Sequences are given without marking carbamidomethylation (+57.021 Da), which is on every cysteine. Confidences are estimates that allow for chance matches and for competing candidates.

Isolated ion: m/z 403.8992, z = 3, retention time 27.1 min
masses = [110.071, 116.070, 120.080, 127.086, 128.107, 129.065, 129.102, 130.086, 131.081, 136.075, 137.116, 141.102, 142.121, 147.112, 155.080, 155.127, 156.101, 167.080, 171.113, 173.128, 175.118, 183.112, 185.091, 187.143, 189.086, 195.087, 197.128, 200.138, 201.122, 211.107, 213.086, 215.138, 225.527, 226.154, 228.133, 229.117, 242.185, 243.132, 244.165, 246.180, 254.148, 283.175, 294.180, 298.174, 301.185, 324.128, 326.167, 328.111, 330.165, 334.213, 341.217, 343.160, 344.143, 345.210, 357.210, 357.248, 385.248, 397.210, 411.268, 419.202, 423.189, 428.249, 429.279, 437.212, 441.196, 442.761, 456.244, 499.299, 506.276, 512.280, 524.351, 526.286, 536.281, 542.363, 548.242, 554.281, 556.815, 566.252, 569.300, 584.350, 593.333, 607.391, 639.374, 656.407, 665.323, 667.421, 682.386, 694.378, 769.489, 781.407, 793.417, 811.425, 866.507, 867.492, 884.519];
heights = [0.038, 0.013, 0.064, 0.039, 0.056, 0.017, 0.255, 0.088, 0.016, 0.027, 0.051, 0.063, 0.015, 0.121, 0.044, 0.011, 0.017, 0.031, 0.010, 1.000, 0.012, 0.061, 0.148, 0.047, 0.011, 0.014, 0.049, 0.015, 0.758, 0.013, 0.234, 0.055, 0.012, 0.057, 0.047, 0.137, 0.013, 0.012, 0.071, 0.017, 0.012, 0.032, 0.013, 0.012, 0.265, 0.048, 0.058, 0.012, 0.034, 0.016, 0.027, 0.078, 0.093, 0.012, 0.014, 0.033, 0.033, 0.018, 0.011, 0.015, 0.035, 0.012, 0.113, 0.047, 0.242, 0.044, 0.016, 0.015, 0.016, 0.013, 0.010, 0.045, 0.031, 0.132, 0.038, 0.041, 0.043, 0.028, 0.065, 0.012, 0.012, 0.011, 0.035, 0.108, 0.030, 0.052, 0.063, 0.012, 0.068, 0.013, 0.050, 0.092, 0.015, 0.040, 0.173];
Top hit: PDLDLNLKGPK
P(correct): 50%
Alternatives: PDIDLNLKGPK [50%]
I/L variants: identical fragment masses.
Observed mass: 1208.676 Da
Identified fragments (best match): 147.11: y1 | 244.17: y2 | 301.19: y3 | 429.28: y4 | 542.36: y5 | 656.41: y6 | 769.49: y7 | 385.25: y7(2+) | 884.52: y8 | 442.76: y8(2+) | 499.30: y9(2+) | 556.82: y10(2+) | 213.09: b2 | 326.17: b3 | 441.20: b4 | 554.28: b5 | 781.41: b7 | 129.10: y1-H2O | 130.09: y1-NH3 | 226.15: y2-H2O | 283.18: y3-H2O | 411.27: y4-H2O | 639.37: y6-NH3 | 866.51: y8-H2O | 867.49: y8-NH3 | 423.19: b4-H2O | 185.09: a2 | 298.17: a3 | 526.29: a5 | 341.22: internal LNL | 343.16: internal DLN | 344.14: internal DLD | 456.24: internal LDLN

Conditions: Derived from Homo sapiens. MS/MS fragmentation: HCD.